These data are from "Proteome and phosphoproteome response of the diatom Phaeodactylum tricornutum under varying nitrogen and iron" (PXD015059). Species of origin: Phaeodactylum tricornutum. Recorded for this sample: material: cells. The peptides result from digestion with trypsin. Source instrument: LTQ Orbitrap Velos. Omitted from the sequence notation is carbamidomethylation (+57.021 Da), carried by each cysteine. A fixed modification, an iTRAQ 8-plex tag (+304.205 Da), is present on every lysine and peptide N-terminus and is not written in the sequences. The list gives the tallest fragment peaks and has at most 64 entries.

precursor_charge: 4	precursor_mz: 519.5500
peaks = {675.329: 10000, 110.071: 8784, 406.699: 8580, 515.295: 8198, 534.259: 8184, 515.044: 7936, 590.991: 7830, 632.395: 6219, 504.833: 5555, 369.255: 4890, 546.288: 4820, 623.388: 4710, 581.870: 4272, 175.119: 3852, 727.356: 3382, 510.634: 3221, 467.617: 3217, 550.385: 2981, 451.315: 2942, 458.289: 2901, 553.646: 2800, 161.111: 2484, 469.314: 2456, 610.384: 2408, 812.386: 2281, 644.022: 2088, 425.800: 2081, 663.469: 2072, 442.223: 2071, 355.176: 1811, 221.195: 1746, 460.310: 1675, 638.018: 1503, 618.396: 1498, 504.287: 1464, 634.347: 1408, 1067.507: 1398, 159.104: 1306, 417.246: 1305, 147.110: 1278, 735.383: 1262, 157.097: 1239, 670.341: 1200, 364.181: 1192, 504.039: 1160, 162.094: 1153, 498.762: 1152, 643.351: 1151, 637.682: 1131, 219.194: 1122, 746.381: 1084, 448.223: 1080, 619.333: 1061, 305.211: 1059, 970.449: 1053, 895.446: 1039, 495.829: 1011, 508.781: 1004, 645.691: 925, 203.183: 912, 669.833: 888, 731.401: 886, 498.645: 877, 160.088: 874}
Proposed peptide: KLSAPGTHEELER
Match confidence: 0.99
Modifications: only the fixed ones
Molecular formula: C76[13C]14H151N25[15N]2O28
Calculated mass: 2074.1632 Da
Precursor mass error: +3.7 ppm
Intensity explained: 65%
Taxon: Phaeodactylum tricornutum
Neutral mass: 2074.171 Da
Order not fixed by the main ion series: L11-E12
Fragment assignments: 675.329 -> y5, 110.071 -> H immonium, 406.699 -> y6 2+, 515.295 -> precursor-NH3 4+, 534.259 -> y9 2+, 515.044 -> precursor-H2O 4+, 632.395 -> b7 2+, 504.833 -> b4 2+, 369.255 -> b1 2+, 546.288 -> y4, 623.388 -> b7-H2O 2+, 581.870 -> b6 2+, 175.119 -> y1, 510.634 -> b9 3+, 467.617 -> b8 3+, 553.646 -> b10 3+, 469.314 -> b3 2+, 812.386 -> y6, 425.800 -> b2 2+, 460.310 -> b3-H2O 2+, 634.347 -> b12 3+, 1067.507 -> y9, 417.246 -> y3, 670.341 -> y12 2+ iso1, 448.223 -> y7-H2O 2+, 305.211 -> intact tag, 970.449 -> y8, 495.829 -> b4-H2O 2+, 669.833 -> y12 2+